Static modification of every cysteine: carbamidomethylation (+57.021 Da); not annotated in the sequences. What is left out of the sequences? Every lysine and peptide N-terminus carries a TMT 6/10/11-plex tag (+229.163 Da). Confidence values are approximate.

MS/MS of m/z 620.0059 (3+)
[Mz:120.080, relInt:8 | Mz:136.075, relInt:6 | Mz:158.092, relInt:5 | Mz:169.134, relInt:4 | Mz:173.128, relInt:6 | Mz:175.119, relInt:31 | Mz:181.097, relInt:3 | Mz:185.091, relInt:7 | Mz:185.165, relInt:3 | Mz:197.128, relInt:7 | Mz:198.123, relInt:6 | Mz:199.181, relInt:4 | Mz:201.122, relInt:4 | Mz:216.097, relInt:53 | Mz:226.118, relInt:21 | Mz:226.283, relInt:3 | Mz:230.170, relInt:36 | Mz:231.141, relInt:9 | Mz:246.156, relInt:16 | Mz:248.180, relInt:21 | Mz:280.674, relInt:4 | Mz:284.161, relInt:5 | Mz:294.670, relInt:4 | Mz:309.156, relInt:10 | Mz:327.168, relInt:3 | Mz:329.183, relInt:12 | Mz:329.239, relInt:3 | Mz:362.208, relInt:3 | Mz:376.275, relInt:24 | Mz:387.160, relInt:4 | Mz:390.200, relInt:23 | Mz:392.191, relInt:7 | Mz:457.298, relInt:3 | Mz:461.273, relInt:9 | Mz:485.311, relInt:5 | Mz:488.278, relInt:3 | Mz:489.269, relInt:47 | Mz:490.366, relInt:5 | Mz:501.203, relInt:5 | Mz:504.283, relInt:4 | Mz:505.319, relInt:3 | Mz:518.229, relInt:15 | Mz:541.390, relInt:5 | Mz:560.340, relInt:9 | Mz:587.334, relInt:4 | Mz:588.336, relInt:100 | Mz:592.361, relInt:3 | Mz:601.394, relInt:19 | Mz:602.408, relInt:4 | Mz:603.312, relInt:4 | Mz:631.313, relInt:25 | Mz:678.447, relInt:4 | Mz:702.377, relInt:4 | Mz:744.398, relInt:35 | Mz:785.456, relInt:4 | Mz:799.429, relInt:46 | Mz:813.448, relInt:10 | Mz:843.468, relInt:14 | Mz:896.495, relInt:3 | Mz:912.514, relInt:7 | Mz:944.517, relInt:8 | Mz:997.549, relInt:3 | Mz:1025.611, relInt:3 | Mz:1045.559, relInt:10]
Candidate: CVVPQTTVILNNDR (very strong, 99%)
Mods: only the fixed ones
Error: -1.2 ppm
Backbone bonds with an ion: 10 of 13
Source protein: Protein BANP (BANP, Q8N9N5)
Position in protein: 113-126
Taxon: Homo sapiens
Order taken from the database: P4-Q5, N11-D13
Marked peaks: y1-NH3 158.092; int(VP-CO) 169.134; int(TV-CO) 173.128; y1 175.119; int(VP) 197.128; int(PQ-CO) 198.123; int(TV) 201.122; int(PQ) 226.118; intact tag 230.170; int(PQT-H2O) 309.156; int(PQT) 327.168; a1 362.208; y3-NH3 387.160; b1 390.200; a2 461.273; b2 489.269; y4-NH3 501.203; y4 518.229; a3 560.340; b3 588.336; y5 631.313; y6 744.398; a5 785.456; b5 813.448; y7 843.468; y8 944.517; y9 1045.559

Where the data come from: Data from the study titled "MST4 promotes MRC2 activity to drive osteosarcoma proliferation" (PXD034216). The biological material was derived from Homo sapiens. Sample conditions: strain: SaOS-2; material: osteosarcoma cells; tmt mix: MST4 overexpression and empty vector control, three replicates each. The peptides come from proteins digested with trypsin. The instrument was Orbitrap Fusion, and the fragmentation method was HCD.